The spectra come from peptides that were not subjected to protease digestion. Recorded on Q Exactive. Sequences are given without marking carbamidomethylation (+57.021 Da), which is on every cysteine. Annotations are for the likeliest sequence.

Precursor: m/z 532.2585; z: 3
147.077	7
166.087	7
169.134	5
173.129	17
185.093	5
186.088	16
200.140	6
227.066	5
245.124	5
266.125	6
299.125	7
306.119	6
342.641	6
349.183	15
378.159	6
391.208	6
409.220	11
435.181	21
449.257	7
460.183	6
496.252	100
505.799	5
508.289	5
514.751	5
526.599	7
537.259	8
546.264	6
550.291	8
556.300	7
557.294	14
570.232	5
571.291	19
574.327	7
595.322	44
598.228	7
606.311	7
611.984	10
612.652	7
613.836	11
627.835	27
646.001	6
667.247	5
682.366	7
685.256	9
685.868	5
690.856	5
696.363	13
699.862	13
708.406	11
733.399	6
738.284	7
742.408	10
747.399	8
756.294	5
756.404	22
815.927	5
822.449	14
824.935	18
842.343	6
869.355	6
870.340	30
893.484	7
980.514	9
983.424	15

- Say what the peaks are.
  {"349.18": "y(3) +SRS", "496.25": "y(4) +F", "595.32": "y(5) +V", "708.41": "y(6) +L", "822.45": "y(7) +N", "893.48": "y(8) +A", "980.51": "y(9) +S", "245.12": "y(2)-NH3", "550.29": "y(10)-H2O^2", "227.07": "b(2)-NH3", "460.18": "b(4)-H2O", "598.23": "b(5)-NH3", "299.13": "b(5)-H2O^2", "685.26": "b(6)-NH3", "342.64": "b(6)-H2O^2", "756.29": "b(7)-NH3", "378.16": "b(7)-H2O^2", "869.36": "b(8)-H2O", "870.34": "b(8)-NH3", "435.18": "b(8)-H2O^2", "983.42": "b(9)-NH3", "186.09": "int AN", "391.21": "int FSR"}

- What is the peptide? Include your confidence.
  QDAYHSANLVFSRS
Reliability: almost certain, 99%

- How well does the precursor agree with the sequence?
  Taking 532.2585 as the calculated m/z, the error equals +0.1 ppm.

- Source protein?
  Alpha-2-macroglobulin (A2M, Q7SIH1, Bos taurus), residues 442 to 455.

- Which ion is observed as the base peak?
  Peak m/z 496.252 -> y(4): the last 4 residues (FSRS), charge 1+.

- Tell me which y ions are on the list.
  y3, y4, y5, y6, y7, y8 and y9.